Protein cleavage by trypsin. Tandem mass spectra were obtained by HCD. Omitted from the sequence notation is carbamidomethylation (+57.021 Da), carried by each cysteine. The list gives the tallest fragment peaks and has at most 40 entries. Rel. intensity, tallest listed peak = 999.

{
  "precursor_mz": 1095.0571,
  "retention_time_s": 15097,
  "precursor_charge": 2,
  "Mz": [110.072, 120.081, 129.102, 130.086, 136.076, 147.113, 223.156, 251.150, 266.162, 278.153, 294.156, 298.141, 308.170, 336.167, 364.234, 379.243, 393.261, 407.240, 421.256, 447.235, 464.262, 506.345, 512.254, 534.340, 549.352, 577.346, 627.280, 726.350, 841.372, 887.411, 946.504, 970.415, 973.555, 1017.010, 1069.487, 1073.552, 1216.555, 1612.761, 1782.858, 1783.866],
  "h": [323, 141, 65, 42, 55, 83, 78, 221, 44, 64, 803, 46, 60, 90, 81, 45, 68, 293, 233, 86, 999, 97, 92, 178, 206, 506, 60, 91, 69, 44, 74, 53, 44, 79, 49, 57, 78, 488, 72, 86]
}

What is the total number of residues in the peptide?
19 residues long.

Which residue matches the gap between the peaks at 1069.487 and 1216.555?
A gap of 147.068 fits phenylalanine (F), residue mass 147.068.

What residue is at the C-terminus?
K, lysine.

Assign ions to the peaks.
Imm-H	110.072
Imm-F	120.081
a1	129.102
y1-NH3	130.086
y1	147.113
internal-HL-CO	223.156
internal-HL	251.150
a2	266.162
y2	278.153
b2	294.156
internal-PEA	298.141
internal-HLG	308.170
a3	379.243
b3	407.240
internal-HLGI	421.256
b4	464.262
y4	512.254
a5	549.352
b5	577.346
y5	627.280
y6	726.350
y7	841.372
y8	970.415
b9	973.555
y18²⁺	1017.010
y9	1069.487
y10	1216.555
y14	1612.761
y16	1782.858
y16 M+1	1783.866

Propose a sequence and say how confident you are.
[Carbamyl]-LHLGIPEAVFVEDVDSFMK - 99%

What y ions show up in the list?
y1, y2, y4, y5, y6, y7, y8, y9, y10, y14, y16 and y18.

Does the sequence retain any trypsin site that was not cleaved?
Count: 0.

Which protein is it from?
Prefoldin subunit 3 (VBP1, P61758), residues 21 to 39.

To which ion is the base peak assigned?
The signal at m/z 464.262 corresponds to b4, namely the first 4 residues (LHLG), charge 1+.